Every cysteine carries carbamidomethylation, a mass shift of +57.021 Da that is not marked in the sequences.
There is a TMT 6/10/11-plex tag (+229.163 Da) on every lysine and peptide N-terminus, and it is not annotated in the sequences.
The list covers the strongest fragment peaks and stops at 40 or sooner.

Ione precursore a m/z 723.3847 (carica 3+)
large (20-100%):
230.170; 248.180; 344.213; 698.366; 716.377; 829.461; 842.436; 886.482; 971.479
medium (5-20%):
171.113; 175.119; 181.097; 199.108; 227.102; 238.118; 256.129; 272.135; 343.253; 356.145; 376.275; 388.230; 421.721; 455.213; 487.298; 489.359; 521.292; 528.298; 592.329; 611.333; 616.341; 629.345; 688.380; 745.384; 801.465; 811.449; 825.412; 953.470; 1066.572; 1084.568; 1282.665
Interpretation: NPSTSLGPTLEPEEVVNR
Confidence in the match: 99%
Molecular formula: C90[13C]4H155N24[15N]O33
Monoisotopic mass: 2167.1324 Da
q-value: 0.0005
From protein: Estradiol 17-beta-dehydrogenase 11 (HSD17B11, Q8NBQ5)
Residues whose order the peaks leave open: P2-S3, P8-L10, V16-N17
Ion assignments: y1 at 175.119 | y3 at 388.230 | y4 at 487.298 | y5 at 616.341 | y6 at 745.384 | y7 at 842.436 | y7++ at 421.721 | y8 at 971.479 | y11 at 1282.665 | b1 at 344.213 | b3 at 528.298 | b4 at 629.345 | b5 at 716.377 | b6 at 829.461 | b7 at 886.482 | y2-NH3 at 272.135 | y7-NH3 at 825.412 | y8-H2O at 953.470 | b4-H2O at 611.333 | b5-H2O at 698.366 | b6-H2O at 811.449 | b9-H2O at 1066.572 | a5 at 688.380 | a6 at 801.465 | precursor++ at 1084.568 | LG internal at 171.113 | PT-H2O internal at 181.097 | PT internal at 199.108 | EP internal at 227.102 | GPT-H2O internal at 238.118 | GPT internal at 256.129 | EPE internal at 356.145 | PEEV internal at 455.213 | tag ion at 230.170

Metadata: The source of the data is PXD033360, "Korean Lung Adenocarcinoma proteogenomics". Organism of origin: Homo sapiens. Experimental condition: material: lung tissue; clinical group: never-smoker lung adenocarcinoma without EGFR or ALK alteration; extract: tryptic peptides, high-pH reversed-phase fraction, global proteome; fraction: 23. Digest: trypsin. Acquisition: HCD on Q Exactive.